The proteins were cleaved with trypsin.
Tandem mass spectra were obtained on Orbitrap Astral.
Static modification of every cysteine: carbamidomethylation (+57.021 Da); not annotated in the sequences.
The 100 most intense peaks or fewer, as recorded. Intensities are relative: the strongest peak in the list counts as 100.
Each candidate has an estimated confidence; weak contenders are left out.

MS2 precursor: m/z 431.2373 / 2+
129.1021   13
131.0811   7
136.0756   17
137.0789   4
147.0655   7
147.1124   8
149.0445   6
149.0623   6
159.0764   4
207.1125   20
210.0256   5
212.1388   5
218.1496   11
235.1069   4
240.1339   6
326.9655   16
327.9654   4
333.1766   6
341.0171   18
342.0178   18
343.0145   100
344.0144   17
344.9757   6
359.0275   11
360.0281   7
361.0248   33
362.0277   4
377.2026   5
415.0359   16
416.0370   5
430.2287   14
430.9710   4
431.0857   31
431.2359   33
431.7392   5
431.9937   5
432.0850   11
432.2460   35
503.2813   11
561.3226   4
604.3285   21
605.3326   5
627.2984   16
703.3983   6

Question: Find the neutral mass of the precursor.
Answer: 860.460 Da. Working: subtract the proton mass 1.00728 from the m/z, then multiply by 2.

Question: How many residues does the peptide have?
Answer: 9 amino acid residues.

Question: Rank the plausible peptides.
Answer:
1. GTVTAVDAK (confidence 0.99)

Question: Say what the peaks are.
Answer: 129.1021 y1-H2O, 131.0811 a2, 147.1124 y1, 159.0764 b2, 218.1496 y2, 240.1339 b3-H2O, 333.1766 y3, 431.2359 p^2+, 431.7392 p^2+ isotope, 503.2813 y5, 604.3285 y6, 605.3326 y6 isotope, 703.3983 y7

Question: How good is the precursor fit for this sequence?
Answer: Since the calculated m/z is 431.2374, the error works out to -0.3 ppm.